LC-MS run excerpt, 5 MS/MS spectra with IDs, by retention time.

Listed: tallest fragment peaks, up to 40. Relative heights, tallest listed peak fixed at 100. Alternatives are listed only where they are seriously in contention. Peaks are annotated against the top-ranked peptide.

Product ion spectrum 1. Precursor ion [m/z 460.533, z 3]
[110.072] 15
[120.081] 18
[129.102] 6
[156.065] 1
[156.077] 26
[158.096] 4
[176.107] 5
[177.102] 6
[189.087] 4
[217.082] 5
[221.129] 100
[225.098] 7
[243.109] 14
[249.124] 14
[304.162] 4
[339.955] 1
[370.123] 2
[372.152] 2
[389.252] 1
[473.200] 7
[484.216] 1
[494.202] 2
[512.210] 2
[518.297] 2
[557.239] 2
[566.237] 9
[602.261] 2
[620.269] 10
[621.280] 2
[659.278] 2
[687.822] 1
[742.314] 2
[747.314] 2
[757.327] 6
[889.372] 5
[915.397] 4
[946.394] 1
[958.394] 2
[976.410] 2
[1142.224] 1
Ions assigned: 110.072 = imm(H); 120.081 = imm(F); 156.077 = y1; 189.087 = internal-SE-CO; 217.082 = internal-SE; 221.129 = a2; 225.098 = y2-H2O; 243.109 = y2; 249.124 = b2; 372.152 = y3; 473.200 = y4; 557.239 = y10-H2O^2; 566.237 = y10^2; 602.261 = y5-H2O; 620.269 = y5; 742.314 = b7-H2O; 757.327 = y6; 915.397 = y8
Proposed sequence: TFSEGTHFTESH (99%)

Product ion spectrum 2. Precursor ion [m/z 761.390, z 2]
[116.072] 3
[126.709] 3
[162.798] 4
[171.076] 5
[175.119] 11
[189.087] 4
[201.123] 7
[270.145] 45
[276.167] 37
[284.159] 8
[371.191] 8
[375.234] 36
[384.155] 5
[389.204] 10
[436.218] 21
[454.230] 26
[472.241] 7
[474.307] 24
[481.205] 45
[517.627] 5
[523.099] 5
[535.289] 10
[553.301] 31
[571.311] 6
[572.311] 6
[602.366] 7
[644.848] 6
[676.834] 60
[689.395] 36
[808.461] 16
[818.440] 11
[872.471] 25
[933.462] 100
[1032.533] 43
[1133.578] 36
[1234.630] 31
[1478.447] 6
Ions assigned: 171.076 = b2-H2O; 175.119 = y1; 189.087 = b2; 201.123 = internal-TV; 270.145 = b3-H2O; 276.167 = y2; 371.191 = b4-H2O; 375.234 = y3; 389.204 = b4; 472.241 = b5-H2O; 474.307 = y4; 571.311 = b6-H2O; 602.366 = y5; 689.395 = y6; 818.440 = y7; 933.462 = y8; 1032.533 = y9; 1133.578 = y10; 1234.630 = y11
Proposed sequence: STVTTVDESQVVTR (99%)

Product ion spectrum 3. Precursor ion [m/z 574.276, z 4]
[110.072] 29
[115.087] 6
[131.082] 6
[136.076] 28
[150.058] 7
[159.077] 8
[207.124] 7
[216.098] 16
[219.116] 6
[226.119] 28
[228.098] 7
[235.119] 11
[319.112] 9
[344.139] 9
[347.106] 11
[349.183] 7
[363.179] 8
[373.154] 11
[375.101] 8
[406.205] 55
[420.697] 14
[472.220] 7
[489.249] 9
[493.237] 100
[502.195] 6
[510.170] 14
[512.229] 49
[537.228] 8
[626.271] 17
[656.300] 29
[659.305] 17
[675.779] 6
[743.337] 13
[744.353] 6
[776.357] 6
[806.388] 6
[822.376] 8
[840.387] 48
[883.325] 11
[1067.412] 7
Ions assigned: 110.072 = imm(H); 150.058 = y1; 226.119 = b2; 344.139 = y3; 363.179 = internal-PAGH; 373.154 = b3; 472.220 = b4; 489.249 = b9^2; 512.229 = y5; 626.271 = y6; 659.305 = y13^2; 776.357 = y15^2
Proposed sequence: PQM[+15.9949]VLSAPHPGLSEAHNPAGHM (90%)

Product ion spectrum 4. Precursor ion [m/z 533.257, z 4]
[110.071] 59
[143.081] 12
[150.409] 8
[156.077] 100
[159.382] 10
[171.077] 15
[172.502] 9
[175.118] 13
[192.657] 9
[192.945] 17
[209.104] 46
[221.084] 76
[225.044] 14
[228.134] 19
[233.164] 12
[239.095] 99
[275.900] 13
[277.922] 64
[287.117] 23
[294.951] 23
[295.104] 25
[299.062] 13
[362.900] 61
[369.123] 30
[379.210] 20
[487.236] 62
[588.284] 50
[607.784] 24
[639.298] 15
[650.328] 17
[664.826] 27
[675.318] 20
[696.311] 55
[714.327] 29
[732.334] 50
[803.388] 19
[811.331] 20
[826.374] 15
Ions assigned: 110.071 = imm(H); 156.077 = y1; 209.104 = b2; 287.117 = y2; 379.210 = b4; 487.236 = y4; 588.284 = y5; 607.784 = b13^2; 675.318 = y6; 714.327 = y7-H2O; 732.334 = y7
Proposed sequence: HAGLVGGSHPEDGLAGSTSLMH (90%)

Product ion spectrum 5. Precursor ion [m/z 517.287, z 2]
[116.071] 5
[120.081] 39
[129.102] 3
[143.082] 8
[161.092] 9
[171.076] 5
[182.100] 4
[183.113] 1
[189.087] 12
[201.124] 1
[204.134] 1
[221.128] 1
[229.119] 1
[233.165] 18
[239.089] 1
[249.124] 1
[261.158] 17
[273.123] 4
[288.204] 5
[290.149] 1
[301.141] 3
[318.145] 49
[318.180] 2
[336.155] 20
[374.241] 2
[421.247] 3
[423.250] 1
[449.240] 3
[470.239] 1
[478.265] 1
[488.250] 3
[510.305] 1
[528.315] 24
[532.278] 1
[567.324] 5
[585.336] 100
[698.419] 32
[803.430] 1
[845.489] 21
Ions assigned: 120.081 = imm(F); 129.102 = y1-H2O; 161.092 = a2; 171.076 = b2-H2O; 189.087 = b2; 204.134 = y2; 221.128 = internal-TF-CO; 249.124 = internal-TF; 261.158 = y3; 318.145 = b3-H2O; 318.180 = internal-FLG; 336.155 = b3; 374.241 = y4; 421.247 = a4; 423.250 = y9^2; 449.240 = b4; 488.250 = b5-H2O; 528.315 = y6; 585.336 = y7; 698.419 = y8; 845.489 = y9
Proposed sequence: STFLGPGLGGK (99%)

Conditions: The sample material stems from Homo sapiens. Spectra were acquired by HCD fragmentation.